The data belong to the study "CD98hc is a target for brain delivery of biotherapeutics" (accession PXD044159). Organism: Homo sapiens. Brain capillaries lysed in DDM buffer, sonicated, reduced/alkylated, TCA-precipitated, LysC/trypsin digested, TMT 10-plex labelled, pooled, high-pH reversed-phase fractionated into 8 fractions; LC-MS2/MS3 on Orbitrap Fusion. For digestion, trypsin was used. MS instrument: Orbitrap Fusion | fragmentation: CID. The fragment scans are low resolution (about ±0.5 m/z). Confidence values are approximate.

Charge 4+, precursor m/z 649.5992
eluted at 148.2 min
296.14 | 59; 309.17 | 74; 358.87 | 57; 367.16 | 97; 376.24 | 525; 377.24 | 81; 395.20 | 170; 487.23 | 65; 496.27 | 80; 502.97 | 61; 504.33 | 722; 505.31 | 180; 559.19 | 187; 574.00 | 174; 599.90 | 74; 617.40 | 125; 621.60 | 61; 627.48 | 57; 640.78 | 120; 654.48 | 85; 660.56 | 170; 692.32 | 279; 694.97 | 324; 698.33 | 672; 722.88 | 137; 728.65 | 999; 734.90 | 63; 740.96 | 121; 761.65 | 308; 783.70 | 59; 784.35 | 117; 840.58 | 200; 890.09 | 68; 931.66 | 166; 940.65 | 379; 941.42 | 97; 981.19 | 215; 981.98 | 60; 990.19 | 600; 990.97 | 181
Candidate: EAIVTSEELGQDLEHVEVLQK[+229.1629] (probable, 90%)
Mods: a TMT 6/10/11-plex tag on K21; Precursor error: +1.3 ppm; Matched intensity: 71%; Cleavages seen: 8 of 20; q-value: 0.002; Protein match: Spectrin alpha chain, non-erythrocytic 1 (SPTAN1, Q13813); Residues: 169-189; Taxon: Homo sapiens; Neutral mass: 2594.368 Da
Peak identities:
296.14 b3-18
309.17 y3^2+
358.87 y4^2+
376.24 y1
377.24 y1 isotope
395.20 b4-18
496.27 b5-18
504.33 y2
505.31 y2 isotope
617.40 y3
694.97 y16^3+
698.33 y4-18
728.65 y17^3+
761.65 y18^3+
784.35 y11^2+
931.66 b17-18^2+
940.65 b17^2+
981.19 b18-18^2+
990.19 b18^2+